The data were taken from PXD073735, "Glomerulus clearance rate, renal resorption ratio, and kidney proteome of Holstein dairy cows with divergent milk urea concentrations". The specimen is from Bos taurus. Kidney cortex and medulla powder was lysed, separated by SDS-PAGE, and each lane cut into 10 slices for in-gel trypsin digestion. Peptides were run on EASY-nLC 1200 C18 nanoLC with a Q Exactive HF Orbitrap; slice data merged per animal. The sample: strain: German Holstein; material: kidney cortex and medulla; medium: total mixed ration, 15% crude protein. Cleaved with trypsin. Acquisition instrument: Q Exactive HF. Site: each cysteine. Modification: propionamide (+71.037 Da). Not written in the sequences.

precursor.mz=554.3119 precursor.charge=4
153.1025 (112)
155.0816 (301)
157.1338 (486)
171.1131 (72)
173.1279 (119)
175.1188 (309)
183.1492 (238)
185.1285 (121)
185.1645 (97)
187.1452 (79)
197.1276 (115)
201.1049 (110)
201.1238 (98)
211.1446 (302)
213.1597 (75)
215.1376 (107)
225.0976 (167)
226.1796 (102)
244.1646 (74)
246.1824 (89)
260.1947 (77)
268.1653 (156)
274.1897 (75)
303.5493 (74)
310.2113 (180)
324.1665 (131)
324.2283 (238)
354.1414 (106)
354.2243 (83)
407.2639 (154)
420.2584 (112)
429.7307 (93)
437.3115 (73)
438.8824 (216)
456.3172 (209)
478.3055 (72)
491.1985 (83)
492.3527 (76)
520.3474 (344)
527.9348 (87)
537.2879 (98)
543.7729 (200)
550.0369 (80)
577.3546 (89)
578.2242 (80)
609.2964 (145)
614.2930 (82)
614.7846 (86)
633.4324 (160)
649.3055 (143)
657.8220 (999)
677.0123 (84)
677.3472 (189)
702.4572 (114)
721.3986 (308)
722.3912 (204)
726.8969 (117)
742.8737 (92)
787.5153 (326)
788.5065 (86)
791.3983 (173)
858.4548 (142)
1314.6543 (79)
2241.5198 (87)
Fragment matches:
m/z 155.08: int(PG)
m/z 171.11: int(GL)
m/z 175.12: y1
m/z 183.15: a2
m/z 185.16: int(IV-CO)
m/z 197.13: int(PV)
m/z 211.14: b2
m/z 213.16: int(IV)
m/z 268.17: int(LPG)
m/z 274.19: y2
m/z 310.21: b3
m/z 324.23: int(PIL)
m/z 407.26: b4
m/z 429.73: y7++
m/z 438.88: y11+++
m/z 492.35: a5
m/z 520.35: b5
m/z 527.93: y14+++
m/z 543.77: y9++
m/z 609.30: y10++
m/z 633.43: b6
m/z 649.31: y11-NH3++
m/z 657.82: y11++
m/z 721.40: y6
m/z 742.87: y13++
m/z 787.52: b8
m/z 791.40: y14++
m/z 858.45: y7
Best candidate: IPVPILPGLPMNNHGNYIVR
Certainty: confident, 99%
Other possibilities: none close
Monoisotopic mass: 2213.2143 Da
Mass error: +1.9 ppm
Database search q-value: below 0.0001
Protein's organism: Bos taurus
Precursor neutral mass: 2213.218 Da
Order taken from the database: I1-P2, G15-I18